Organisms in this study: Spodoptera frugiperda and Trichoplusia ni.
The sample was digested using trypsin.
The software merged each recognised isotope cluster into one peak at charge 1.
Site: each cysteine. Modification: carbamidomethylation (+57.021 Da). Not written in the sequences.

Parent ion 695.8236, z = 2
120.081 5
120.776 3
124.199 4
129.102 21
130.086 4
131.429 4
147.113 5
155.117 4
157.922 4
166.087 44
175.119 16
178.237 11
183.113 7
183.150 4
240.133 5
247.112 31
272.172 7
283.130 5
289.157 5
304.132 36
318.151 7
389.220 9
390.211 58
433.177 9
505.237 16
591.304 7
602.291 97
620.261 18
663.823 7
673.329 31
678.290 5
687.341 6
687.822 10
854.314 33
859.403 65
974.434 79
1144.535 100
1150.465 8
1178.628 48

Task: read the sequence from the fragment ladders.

The precursor m/z of 695.8236 at charge 2+ translates to a neutral mass of 1389.633 Da.

y series read C-terminus first; origin at water plus a proton (19.018):
y1 175.119: +156.101 = R
y2 289.157: +114.038 = N
y3 390.211: +101.054 = T
y4 505.237: +115.026 = perhaps D
y5 602.291: +97.054 = P
y6 673.329: +71.038 = A
y7 859.403: +186.074 = W
y8 974.434: +115.031 = D
y10 1144.535: +170.101 = a gap that may be A + V, or G + L/I (this step gives no order)
Final y -> MH+: 246.10 = a gap that may be M(+15.99) + V (this step gives no order)

b series, N-terminal residue first, counted from a proton (1.007):
b2 247.112: +246.105 = a gap that may be M(+15.99) + V (this step gives no order)
b3 304.132: +57.020 = G

From b 304.132, y 974.434 and the neutral mass: 113.08 = L/I

These singly charged ions give only part of the sequence: [gap 246.105]GLDWAP[gap 115.026]TNR. Read L as L or I.

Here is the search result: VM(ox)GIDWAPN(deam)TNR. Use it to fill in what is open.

VM(ox) weighs 246.104, for the gap of 246.105.
N(deam) weighs 115.027, for the gap of 115.026.
Its calculated mass is 1389.635 Da, and the precursor gives 1389.633.

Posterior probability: 95%
Marked peaks: {"y10": 1144.535, "y5": 602.291, "y8": 974.434, "y7": 859.403, "y3": 390.211, "b3": 304.132, "y6": 673.329, "b2": 247.112, "y1": 175.119, "y4": 505.237, "int. M(ox)GID": 433.177, "int. M(ox)GI": 318.151, "prec-CH4SO(2+)": 663.823, "b2-CH4SO": 183.113, "y2": 289.157, "b3-CH4SO": 240.133}